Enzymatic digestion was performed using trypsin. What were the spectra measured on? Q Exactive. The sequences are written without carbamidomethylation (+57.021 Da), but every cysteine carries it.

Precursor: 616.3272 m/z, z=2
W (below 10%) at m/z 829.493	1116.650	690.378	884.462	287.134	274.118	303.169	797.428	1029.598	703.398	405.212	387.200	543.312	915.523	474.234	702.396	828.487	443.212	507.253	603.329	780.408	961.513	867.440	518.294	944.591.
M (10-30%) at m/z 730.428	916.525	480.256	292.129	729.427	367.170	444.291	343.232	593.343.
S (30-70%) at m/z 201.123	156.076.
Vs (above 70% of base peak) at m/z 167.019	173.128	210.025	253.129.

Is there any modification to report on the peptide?
No reportable modification.

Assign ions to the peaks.
156.08: y1
253.13: y2
367.17: y3
480.26: y4
593.34: y5
797.43: y7
884.46: y8
201.12: b2
780.41: y7-NH3
867.44: y8-NH3
474.23: b5-H2O
961.51: b9-H2O
173.13: a2
274.12: FSG-H2O internal
292.13: FSG internal
405.21: LFSG internal

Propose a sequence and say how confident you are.
SLFSGFLLNPH (0.99)

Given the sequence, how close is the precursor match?
Calculation gives m/z 616.3271, hence an error of +0.1 ppm.

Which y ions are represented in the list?
y1, y2, y3, y4, y5, y7 and y8.